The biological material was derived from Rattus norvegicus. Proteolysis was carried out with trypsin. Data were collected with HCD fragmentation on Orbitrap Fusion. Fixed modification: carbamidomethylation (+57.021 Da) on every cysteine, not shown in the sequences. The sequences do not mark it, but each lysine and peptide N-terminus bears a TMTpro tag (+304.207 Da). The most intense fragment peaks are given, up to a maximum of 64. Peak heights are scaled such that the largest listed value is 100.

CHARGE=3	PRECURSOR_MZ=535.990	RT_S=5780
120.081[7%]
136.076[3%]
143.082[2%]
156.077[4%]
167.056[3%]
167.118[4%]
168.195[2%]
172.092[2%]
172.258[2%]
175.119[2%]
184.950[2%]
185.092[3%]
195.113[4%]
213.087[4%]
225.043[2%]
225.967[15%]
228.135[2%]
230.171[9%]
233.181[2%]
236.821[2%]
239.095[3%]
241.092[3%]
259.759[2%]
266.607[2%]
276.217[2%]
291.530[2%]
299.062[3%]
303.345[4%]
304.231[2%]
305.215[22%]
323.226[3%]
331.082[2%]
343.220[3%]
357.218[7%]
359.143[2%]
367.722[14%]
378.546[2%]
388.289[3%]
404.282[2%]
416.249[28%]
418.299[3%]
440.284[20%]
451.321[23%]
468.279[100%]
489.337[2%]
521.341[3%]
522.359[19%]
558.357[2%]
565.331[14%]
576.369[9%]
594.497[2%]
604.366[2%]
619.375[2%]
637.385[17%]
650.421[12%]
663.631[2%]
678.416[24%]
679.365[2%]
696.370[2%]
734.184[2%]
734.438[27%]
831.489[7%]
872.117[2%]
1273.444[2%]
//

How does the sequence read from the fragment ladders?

The precursor has m/z 535.990 and charge 3+, which gives a neutral mass of 1604.948 Da.

Starting from water plus a proton (19.018), the y series reads from the C-terminus:
y1 451.321: +432.303 = K(+304.21)
y2 522.359: +71.038 = A
y3 637.385: +115.026 = D
y4 734.438: +97.053 = P
y5 831.489: +97.051 = P
From the end of the y ladder to the whole peptide (MH+): 774.47 = a gap (residues unknown)

b series (read from the N-terminus; start 1.007, a proton):
b1 468.279: +467.272 = Y with the terminal +304.21
b2 565.331: +97.052 = P
b3 678.416: +113.085 = L/I

Between the cleavages of b 678.416 and y 831.489, by the precursor mass: 97.06 = P

Sequence matched: YPIPPPDAK (theoretical mass 1604.942 Da). The ladders do not distinguish L from I.

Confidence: 99%
Assignments: 451.321 -> y1, 522.359 -> y2, 637.385 -> y3, 734.438 -> y4, 367.722 -> y4^2, 831.489 -> y5, 416.249 -> y5^2, 468.279 -> b1, 565.331 -> b2, 678.416 -> b3, 619.375 -> y3-H2O, 440.284 -> a1, 650.421 -> a3, 167.118 -> internal-PP-CO, 185.092 -> internal-PD-CO, 195.113 -> internal-PP, 213.087 -> internal-PD, 136.076 -> Imm-Y, 305.215 -> cleaved tag